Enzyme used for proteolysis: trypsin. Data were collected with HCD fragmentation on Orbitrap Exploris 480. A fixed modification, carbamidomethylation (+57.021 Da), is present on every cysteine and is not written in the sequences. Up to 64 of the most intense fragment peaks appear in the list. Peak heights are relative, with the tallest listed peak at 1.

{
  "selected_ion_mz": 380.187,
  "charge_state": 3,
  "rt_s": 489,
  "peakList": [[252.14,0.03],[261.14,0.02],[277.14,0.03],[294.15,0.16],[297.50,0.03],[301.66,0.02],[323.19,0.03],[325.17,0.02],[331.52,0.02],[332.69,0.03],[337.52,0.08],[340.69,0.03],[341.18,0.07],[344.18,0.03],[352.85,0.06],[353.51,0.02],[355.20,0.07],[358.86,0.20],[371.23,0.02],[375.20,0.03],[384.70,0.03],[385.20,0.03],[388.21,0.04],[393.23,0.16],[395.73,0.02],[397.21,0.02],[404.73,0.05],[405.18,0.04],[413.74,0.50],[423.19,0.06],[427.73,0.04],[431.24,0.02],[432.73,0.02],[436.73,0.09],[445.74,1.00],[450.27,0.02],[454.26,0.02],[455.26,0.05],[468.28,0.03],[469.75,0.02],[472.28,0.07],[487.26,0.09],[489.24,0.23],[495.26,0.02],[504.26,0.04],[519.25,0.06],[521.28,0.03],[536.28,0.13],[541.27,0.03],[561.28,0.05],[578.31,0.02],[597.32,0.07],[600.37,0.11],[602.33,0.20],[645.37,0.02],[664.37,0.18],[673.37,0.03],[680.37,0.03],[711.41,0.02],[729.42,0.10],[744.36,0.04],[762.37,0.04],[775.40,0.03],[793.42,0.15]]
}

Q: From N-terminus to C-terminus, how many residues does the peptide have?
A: The peptide is 9 residues long.

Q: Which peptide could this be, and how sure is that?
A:
* TM(ox)PEKLEM(ox)K - 99%

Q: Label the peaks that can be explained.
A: 294.15 is y2, 297.50 is y7(3+), 332.69 is y5(2+), 355.20 is PEK internal, 358.86 is precursor-CH4SO(3+), 371.23 is EKL internal, 388.21 is y6-H2O(2+), 397.21 is y6(2+), 405.18 is y3-H2O, 413.74 is y7-CH4SO(2+), 423.19 is y3, 436.73 is y7-H2O(2+), 445.74 is y7(2+), 468.28 is PEKL internal, 487.26 is y8-CH4SO(2+), 519.25 is y8(2+), 536.28 is y4, 597.32 is PEKLE internal, 600.37 is y5-CH4SO, 664.37 is y5, 729.42 is y6-CH4SO, 744.36 is PEKLEM(ox) internal, 775.40 is y6-H2O, 793.42 is y6